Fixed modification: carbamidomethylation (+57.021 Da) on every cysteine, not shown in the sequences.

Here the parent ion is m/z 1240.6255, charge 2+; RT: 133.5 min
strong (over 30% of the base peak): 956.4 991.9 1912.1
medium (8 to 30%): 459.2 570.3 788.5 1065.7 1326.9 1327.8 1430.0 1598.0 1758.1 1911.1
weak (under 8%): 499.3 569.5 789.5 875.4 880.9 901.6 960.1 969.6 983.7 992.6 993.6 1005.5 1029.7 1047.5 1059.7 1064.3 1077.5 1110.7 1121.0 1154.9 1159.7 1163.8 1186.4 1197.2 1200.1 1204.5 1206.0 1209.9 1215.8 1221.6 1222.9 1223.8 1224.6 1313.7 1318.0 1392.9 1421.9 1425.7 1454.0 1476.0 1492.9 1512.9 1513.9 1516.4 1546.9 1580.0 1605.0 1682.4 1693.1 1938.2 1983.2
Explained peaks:
ion	m/z
y18^2+	956.4
y19^2+	991.9
y13	1326.9
y18	1911.1
y8	788.5
b5	570.3
y4	459.2
y13 isotope	1327.8
y5-H2O	569.5
b14	1580.0
y14	1512.9
b11-H2O	1223.8
b15	1693.1
y10	1029.7
y12-NH3	1222.9
b4	499.3
y9	901.6
y8 isotope	789.5
Interpretation: [+26.0157]-VNCVAPGPFWSPLQISGGQPQSK
Reliability: 0.40
Observed mass: 2479.236 Da

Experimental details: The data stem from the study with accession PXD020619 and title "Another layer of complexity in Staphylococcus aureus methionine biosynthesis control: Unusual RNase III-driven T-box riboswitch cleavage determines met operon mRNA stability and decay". The sample material stems from Staphylococcus aureus subsp. aureus str. Newman. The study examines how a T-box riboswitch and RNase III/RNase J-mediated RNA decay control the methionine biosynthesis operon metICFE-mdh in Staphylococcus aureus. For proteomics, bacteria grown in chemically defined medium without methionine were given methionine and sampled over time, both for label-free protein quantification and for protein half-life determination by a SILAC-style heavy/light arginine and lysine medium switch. enzyme=trypsin. Fragmentation by CID. Fragments were measured at unit resolution, so match them within 0.5 m/z.